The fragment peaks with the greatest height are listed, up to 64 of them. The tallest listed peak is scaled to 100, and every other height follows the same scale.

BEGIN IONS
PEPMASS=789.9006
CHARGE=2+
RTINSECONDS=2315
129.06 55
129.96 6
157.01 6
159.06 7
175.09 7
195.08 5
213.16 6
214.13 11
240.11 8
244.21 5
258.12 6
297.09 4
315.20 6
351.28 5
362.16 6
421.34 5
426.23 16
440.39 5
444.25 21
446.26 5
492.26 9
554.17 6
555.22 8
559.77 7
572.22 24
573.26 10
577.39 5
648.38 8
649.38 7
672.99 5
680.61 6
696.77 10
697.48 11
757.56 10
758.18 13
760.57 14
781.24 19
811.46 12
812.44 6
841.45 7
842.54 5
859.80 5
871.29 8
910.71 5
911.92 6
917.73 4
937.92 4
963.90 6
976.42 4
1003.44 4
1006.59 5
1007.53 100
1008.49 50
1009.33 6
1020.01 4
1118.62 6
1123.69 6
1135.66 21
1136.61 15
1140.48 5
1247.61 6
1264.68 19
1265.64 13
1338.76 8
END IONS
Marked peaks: y1 = 175.09, y4 = 446.26, y5 = 577.39, y6 = 648.38, y7 = 811.46, y9 = 1007.53, y10 = 1135.66, y11 = 1264.68, y12^2 = 696.77, b3 = 315.20, b4 = 444.25, b5 = 572.22, y10-NH3 = 1118.62, y11-NH3 = 1247.61, b4-H2O = 426.23, b5-NH3 = 555.22, a2 = 159.06, precursor-H2O^2 = 781.24, b5 13C = 573.26, y7 13C = 812.44, y9 13C = 1008.49, y10 13C = 1136.61, y11 13C = 1265.64
Rank 1: GEKEQPVYAMTGLR
Reliability: high, 99%
Modified residues: none | Monoisotopic mass: 1577.7872 Da | Precursor error: -0.3 ppm | Bond coverage: 9 of 13 | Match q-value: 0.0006 | Protein: Acylglycerol kinase, mitochondrial (Agk, Q9ESW4) | Protein positions: 197-210 | Species: Mus musculus | Precursor neutral mass: 1577.787 Da | Order taken from the database: G1-E2, P6-V7, T11-L13

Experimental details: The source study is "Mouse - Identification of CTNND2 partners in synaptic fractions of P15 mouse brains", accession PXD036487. In terms of species, the sample is from Mus musculus. Sample details: strain: Swiss; material: brain synaptic membrane fraction; time: postnatal day 15. Digestion protease: trypsin. How were the spectra acquired? On Orbitrap Fusion, using HCD. Low-resolution MS/MS; allow 0.5 m/z on fragment masses.